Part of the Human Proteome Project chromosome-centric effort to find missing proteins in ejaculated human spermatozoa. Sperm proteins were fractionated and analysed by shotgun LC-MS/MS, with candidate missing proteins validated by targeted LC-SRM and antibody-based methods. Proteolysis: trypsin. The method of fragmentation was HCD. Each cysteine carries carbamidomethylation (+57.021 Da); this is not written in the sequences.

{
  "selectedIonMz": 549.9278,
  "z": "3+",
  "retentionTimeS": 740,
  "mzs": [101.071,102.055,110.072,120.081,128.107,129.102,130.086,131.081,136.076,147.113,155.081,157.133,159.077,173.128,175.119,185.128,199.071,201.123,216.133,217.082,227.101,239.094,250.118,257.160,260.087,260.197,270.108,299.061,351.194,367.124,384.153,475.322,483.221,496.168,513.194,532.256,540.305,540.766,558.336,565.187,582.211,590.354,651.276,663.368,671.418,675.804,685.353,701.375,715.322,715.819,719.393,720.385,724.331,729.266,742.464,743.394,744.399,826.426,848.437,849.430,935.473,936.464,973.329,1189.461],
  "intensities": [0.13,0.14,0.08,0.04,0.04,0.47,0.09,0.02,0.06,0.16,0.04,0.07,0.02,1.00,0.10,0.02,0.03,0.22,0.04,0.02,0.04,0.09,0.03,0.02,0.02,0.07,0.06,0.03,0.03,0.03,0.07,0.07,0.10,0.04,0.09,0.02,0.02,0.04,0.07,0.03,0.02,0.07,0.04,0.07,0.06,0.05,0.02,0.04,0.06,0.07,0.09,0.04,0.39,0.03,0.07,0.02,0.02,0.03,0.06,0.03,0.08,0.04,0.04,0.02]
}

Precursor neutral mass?
1646.762 Da, the result of (m/z minus 1.00728) times 3.

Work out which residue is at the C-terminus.
Lysine (K)

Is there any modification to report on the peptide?
No, there is none to report.

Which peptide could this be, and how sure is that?
TVPGDNESEEDSKIK, firm, 99%

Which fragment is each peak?
y1 +K: 147.113
y2 +I: 260.197
y4 +SK: 475.322
y5 +D: 590.354
y6 +E: 719.393
y7 +E: 848.437
y8 +S: 935.473
y12^2+: 675.804
y13^2+ +P: 724.331
y13^3+: 483.221
b2 +TV: 201.123
y1-18: 129.102
y1-17: 130.086
y6-18^2+: 351.194
y13-18^2+: 715.322
y13-17^2+: 715.819
a2: 173.128
internal PG: 155.081
internal ES-18: 199.071
internal SK: 216.133
internal ES: 217.082
internal PGD: 270.108
internal PGDN: 384.153
internal PGDNE: 513.194
imm E: 102.055